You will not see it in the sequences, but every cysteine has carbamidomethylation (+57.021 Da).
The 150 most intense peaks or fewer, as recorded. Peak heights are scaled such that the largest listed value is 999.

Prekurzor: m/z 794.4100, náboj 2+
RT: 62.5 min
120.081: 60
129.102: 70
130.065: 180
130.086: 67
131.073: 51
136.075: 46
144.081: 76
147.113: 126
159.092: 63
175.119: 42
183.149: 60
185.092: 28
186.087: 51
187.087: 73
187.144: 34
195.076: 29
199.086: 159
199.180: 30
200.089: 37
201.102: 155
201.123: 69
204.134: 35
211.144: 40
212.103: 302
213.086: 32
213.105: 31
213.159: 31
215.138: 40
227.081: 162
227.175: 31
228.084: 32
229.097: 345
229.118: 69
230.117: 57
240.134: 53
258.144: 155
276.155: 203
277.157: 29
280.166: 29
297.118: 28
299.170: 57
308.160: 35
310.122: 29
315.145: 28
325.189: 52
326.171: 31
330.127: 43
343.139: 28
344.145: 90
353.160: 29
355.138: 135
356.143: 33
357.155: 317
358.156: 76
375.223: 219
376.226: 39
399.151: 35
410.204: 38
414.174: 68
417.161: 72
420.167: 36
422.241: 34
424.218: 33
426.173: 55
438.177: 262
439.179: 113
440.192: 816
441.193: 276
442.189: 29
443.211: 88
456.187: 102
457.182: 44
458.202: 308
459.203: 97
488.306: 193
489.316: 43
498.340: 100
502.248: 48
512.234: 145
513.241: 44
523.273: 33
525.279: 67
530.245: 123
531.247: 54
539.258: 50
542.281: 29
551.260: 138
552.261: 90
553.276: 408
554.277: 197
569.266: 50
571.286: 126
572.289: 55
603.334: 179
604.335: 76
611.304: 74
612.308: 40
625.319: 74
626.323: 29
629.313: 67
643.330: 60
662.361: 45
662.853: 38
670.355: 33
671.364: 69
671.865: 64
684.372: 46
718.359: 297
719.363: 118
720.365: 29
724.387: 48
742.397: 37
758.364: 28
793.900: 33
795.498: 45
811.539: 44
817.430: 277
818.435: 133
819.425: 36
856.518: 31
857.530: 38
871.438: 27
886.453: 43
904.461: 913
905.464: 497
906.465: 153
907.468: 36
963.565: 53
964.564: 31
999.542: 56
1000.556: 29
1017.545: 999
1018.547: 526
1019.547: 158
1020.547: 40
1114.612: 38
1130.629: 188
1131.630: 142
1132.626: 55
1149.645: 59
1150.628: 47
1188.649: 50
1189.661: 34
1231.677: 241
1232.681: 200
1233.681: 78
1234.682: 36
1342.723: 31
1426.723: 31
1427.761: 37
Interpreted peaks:
y1: 147.11
y2: 276.16
y3: 375.22
y4: 488.31
y5: 603.33
y6: 718.36
y7: 817.43
y8: 904.46
y9: 1017.55
y10: 1130.63
y11: 1231.68
b1: 229.10
b2: 357.16
b3: 458.20
b4: 571.29
b5: 684.37
y1-H2O: 129.10
y1-NH3: 130.09
y2-H2O: 258.14
y8-H2O: 886.45
y9-H2O: 999.54
y12-H2O²⁺: 671.36
b3-H2O: 440.19
b4-H2O: 553.28
a1: 201.10
internal TL-CO: 187.14
internal LL-CO: 199.18
internal LS: 201.12
internal LV: 213.16
internal TL: 215.14
internal LL: 227.18
internal DL: 229.12
internal VDD: 330.13
internal DDL: 344.15
internal SVDD: 417.16
internal VDDL: 443.21
imm W: 159.09
y2 M+1: 277.16
b2 M+1: 358.16
y3 M+1: 376.23
b3-H2O M+1: 441.19
b3 M+1: 459.20
b4-H2O M+1: 554.28
b4 M+1: 572.29
y5 M+1: 604.34
y12-H2O²⁺ M+1: 671.87
y6 M+1: 719.36
y6 M+2: 720.37
y7 M+1: 818.44
y8 M+1: 905.46
y8 M+2: 906.47
y8 M+3: 907.47
y9 M+1: 1018.55
y9 M+2: 1019.55
y9 M+3: 1020.55
y10 M+1: 1131.63
y10 M+2: 1132.63
y11 M+1: 1232.68
y11 M+2: 1233.68
y11 M+3: 1234.68
Likeliest peptide: [Acetyl]-WQTLLSVDDLVEK
Confidence: 0.90
Next best: none close
Formula: C72H114N16O24 | Monoisotopic mass: 1586.8192 Da | Precursor error: -8.6 ppm | Share of listed intensity explained: 67% | From protein: N-acetylglucosamine-6-sulfatase (GNS, P15586) | Position in protein: 293-305 | Organism: Homo sapiens | Neutral mass: 1586.805 Da

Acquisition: Sample from Homo sapiens. The protease here was trypsin. Fragmentation mode: HCD.